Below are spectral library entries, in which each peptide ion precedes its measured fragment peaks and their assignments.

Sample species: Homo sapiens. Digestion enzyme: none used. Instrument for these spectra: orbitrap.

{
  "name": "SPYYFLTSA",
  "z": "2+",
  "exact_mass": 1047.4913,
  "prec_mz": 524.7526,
  "ms2": [[110.071,15],[120.081,60,"Imm-F"],[129.102,29],[131.082,13],[132.102,7],[136.076,86,"Imm-Y"],[157.097,34,"a2"],[159.076,20,"y2-H2O"],[161.092,19,"TS-CO internal"],[171.076,9,"TS-H2O internal"],[173.092,7],[177.087,100,"y2"],[184.073,12],[185.092,32,"b2"],[189.087,16,"TS internal"],[197.129,7,"LT-H2O internal"],[203.081,7],[215.139,7,"LT internal"],[216.098,11],[233.129,33,"PY-CO internal"],[233.165,9],[242.114,14],[261.124,51,"PY internal"],[278.150,7],[283.144,18,"YF-CO internal"],[299.139,14,"YY-CO internal"],[311.139,20,"YF internal"],[327.134,27,"YY internal"],[330.145,24,"b3-H2O"],[348.155,66,"b3"],[383.242,7],[424.187,42,"PYY internal"],[474.203,11,"YYF internal"],[483.224,31,"a4"],[511.219,46,"b4"],[543.260,17],[571.256,20,"PYYF internal"],[630.291,26,"a5"],[658.288,40,"b5"],[1049.451,11]]
}
Match confidence: near certain, 99%

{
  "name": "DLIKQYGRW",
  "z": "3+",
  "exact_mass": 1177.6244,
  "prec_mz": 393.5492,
  "ms2": [[83.676,27],[84.081,21,"Imm-K-NH3"],[86.097,45,"Imm-L/I"],[112.076,3],[120.081,9],[129.103,76],[130.736,9],[130.745,21],[130.757,13],[136.076,12,"Imm-Y"],[141.102,12],[156.723,3],[159.092,5,"Imm-W"],[183.113,4],[201.124,100,"a2"],[229.118,10,"b2"],[242.187,12,"IK internal"],[260.721,3],[272.158,3],[277.494,3],[285.158,3],[346.670,3],[370.247,3,"IKQ internal"],[375.141,3],[375.179,4],[395.204,4],[401.706,4],[402.194,3],[410.710,4,"y6-NH3^2"],[418.220,20,"y3"],[467.250,4,"y7-NH3^2"],[475.764,4,"y7^2"],[522.981,5],[523.263,4],[570.023,4],[581.283,41,"y4"],[692.317,30,"y5-NH3"],[709.341,78,"y5"],[837.437,44,"y6"],[1213.432,6]]
}
Match confidence: near certain, 99%

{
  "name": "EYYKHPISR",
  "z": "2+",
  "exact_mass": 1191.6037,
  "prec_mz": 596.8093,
  "ms2": [[110.071,6,"Imm-H"],[116.071,6],[129.102,23],[130.086,3],[136.076,100,"Imm-Y"],[141.102,5],[143.082,3],[147.113,4],[161.092,7],[169.097,5],[171.076,7],[175.119,7,"y1"],[189.087,8],[203.080,5],[231.124,11],[247.108,4],[265.118,14,"a2"],[292.166,3,"YK internal"],[297.156,6],[300.130,8],[305.177,3,"y5^2"],[334.140,3],[431.262,6],[468.221,3],[472.288,31,"y4"],[485.247,4],[545.303,9],[562.225,3],[588.317,3],[609.347,26,"y5"],[656.335,8],[673.361,11],[695.347,4],[737.441,10,"y6"],[744.398,20],[824.426,3],[841.453,63],[900.506,9,"y7"],[1179.408,3],[1192.642,21]]
}
Match confidence: near certain, 99%

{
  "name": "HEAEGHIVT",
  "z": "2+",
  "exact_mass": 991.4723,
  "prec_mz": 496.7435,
  "ms2": [[72.081,4,"Imm-V"],[83.674,1],[83.680,4],[86.097,24,"Imm-L/I"],[110.072,14,"Imm-H"],[120.081,4],[130.738,1],[130.746,1],[130.752,3],[130.761,3],[201.087,9,"EA internal"],[219.134,3,"y2"],[239.114,2,"a2"],[249.123,2],[267.109,3,"b2"],[277.118,2],[373.683,6],[395.167,1,"AEGH internal"],[423.216,2],[437.214,4,"b8^2"],[467.189,1,"b4"],[478.155,2],[499.247,5],[508.249,1],[523.005,1],[524.210,5,"b5"],[555.236,4],[633.275,27,"a6"],[643.258,1,"b6-H2O"],[661.268,100,"b6"],[746.356,1,"a7"],[774.354,18,"b7"],[886.156,1]]
}
Match confidence: near certain, 99%

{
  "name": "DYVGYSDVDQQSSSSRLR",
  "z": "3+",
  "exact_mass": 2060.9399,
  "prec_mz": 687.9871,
  "ms2": [[110.071,14],[120.081,5],[129.102,22],[136.076,39,"Imm-Y"],[175.119,14,"y1"],[184.073,4],[187.108,4],[193.097,7,"GY-CO internal"],[199.181,3],[206.081,3],[217.082,3],[221.092,7,"GY internal"],[233.093,4],[242.114,4],[251.103,81,"a2"],[279.098,24,"b2"],[311.146,5],[313.187,9],[341.182,5],[347.229,4],[455.334,4],[469.277,3],[515.775,3,"y9-H2O^2"],[601.340,3,"y5-NH3"],[775.406,10,"y7-NH3"],[903.466,6,"y8-NH3"],[1031.524,17,"y9-NH3"],[1048.550,66,"y9"],[1129.527,3],[1146.549,10,"y10-NH3"],[1163.576,9,"y10"],[1179.439,3],[1262.644,42,"y11"],[1377.670,7,"y12"],[1464.702,37,"y13"],[1627.766,15,"y14"],[1666.776,12,"y15-H2O"],[1684.788,100,"y15"],[1765.846,5,"y16-H2O"],[1783.856,43,"y16"]]
}
Match confidence: near certain, 99%